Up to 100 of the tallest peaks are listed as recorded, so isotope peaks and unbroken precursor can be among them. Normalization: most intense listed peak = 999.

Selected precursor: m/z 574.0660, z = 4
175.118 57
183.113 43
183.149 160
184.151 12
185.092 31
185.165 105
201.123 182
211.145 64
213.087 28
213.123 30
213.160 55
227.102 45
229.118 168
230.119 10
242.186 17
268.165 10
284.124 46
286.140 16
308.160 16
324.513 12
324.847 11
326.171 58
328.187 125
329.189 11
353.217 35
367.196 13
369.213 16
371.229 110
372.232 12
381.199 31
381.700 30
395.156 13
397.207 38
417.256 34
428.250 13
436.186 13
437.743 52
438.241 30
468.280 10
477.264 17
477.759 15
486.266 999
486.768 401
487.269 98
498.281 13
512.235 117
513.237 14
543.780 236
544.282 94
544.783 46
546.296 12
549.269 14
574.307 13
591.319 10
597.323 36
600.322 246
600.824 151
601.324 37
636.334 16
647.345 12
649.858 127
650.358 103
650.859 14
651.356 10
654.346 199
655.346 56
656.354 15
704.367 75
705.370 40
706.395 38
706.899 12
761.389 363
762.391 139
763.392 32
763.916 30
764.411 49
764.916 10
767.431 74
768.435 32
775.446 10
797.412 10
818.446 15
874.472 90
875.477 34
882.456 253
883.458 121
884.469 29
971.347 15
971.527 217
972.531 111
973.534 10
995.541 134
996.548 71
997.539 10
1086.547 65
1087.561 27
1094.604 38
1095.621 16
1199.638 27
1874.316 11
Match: KLEPEGIDLVLDPLGGTENKR
Match confidence: 99%
Modifications: none | Formula: C100H169N27O34 | Mass error: +1.0 ppm | Backbone bonds with an ion: 18 of 20 | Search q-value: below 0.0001 | Protein: Enoyl reductase (ER) domain-containing protein (TRIADDRAFT_63385, B3S6Q1) | Residues whose order the peaks leave open: K1-L2, N19-K20
Peak identities: y1 (175.118), y3 (417.256), y4 (546.296), y5 (647.345), y6 (704.367), y7 (761.389), y7^2+ (381.199), y8 (874.472), y8^2+ (437.743), y9 (971.527), y9^2+ (486.266), y9^3+ (324.513), y10 (1086.547), y10^2+ (543.780), y11 (1199.638), y11^2+ (600.322), y12^2+ (649.858), y13^2+ (706.395), y14^2+ (763.916), b2 (242.186), b3 (371.229), b4 (468.280), b5 (597.323), b6 (654.346), b7 (767.431), b8 (882.456), b9 (995.541), b10 (1094.604), y9-H2O^2+ (477.264), y11-H2O^2+ (591.319), b3-H2O (353.217), b6-H2O (636.334), int PL-CO (183.149), int DP-CO (185.092), int LV-CO (185.165), int ID-CO (201.123), int PL (211.145), int DP (213.087), int LV (213.160), int EP (227.102), int ID (229.118), int PLG (268.165), int PEG (284.124), int GID (286.140), int LDP (326.171), int DLV (328.187), int PEGI (397.207), int PEGID (512.235), int PL-CO M+1 (184.151), int ID M+1 (230.119), y9^3+ M+1 (324.847), int DLV M+1 (329.189), b3 M+1 (372.232), y7^2+ M+1 (381.700), y8^2+ M+1 (438.241), y9^2+ M+1 (486.768), y9^2+ M+2 (487.269), int PEGID M+1 (513.237), y10^2+ M+1 (544.282), y10^2+ M+2 (544.783), y11^2+ M+1 (600.824), y11^2+ M+2 (601.324), y12^2+ M+1 (650.358), y12^2+ M+2 (650.859), y12^2+ M+3 (651.356), b6 M+1 (655.346), b6 M+2 (656.354), y6 M+1 (705.370), y13^2+ M+1 (706.899), y7 M+1 (762.391), y7 M+2 (763.392), y14^2+ M+1 (764.411), y14^2+ M+2 (764.916), b7 M+1 (768.435), y8 M+1 (875.477), b8 M+1 (883.458), b8 M+2 (884.469), y9 M+1 (972.531), y9 M+2 (973.534), b9 M+1 (996.548)

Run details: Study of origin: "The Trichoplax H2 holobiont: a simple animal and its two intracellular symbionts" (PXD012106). Biological source: Trichoplax sp. H2. Conditions of this sample: material: whole animals. Cleavage enzyme: trypsin. Fragment spectra were generated by HCD and measured on Q Exactive.